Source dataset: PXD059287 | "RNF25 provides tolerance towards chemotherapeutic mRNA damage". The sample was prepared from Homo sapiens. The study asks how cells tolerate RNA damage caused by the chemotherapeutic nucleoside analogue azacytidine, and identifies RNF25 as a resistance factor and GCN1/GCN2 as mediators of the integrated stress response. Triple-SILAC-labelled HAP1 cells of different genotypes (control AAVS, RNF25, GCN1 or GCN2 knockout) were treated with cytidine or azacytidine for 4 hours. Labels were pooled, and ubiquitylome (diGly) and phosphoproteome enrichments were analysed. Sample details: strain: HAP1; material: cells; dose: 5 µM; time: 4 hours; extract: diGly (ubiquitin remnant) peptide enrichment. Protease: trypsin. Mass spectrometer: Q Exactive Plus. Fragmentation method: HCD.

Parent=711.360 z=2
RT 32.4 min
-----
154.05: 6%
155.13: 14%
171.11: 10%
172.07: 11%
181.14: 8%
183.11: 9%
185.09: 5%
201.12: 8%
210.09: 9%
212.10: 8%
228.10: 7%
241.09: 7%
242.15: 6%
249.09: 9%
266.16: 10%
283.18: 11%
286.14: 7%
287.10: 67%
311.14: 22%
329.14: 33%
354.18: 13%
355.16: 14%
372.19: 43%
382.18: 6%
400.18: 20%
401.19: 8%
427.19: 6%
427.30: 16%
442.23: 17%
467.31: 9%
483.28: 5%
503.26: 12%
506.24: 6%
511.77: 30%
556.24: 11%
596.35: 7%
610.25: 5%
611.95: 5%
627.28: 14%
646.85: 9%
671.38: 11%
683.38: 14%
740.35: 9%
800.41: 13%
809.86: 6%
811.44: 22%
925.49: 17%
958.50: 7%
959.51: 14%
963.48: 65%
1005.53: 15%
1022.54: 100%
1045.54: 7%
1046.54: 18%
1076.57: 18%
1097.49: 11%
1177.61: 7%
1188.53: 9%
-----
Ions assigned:
155.13 y1
283.18 y2
467.31 y4
596.35 y5
811.44 y7
925.49 y8
1022.54 y9
511.77 y9²⁺
172.07 b3
287.10 b4
400.18 b5
266.16 y2-NH3
503.26 y9-NH3²⁺
382.18 b5-H2O
372.19 a5
286.14 internal-GDL
311.14 internal-QEA-H2O
329.14 internal-QEA
427.19 internal-PNSQ
442.23 internal-QEAL
556.24 internal-PNSQE
Possible sequences: {"GGGDLPNSQEALQK[Label:13C(6)15N(2)]": "99%"}
Modifications: a heavy SILAC label on K14 | Matched intensity: 54% | Bond coverage: 9 of 13 | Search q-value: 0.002 | From protein: Putative hydrolase DDAH2 (DDAH2, O95865) | Order not shown by the fragments: S8-Q9, A11-L12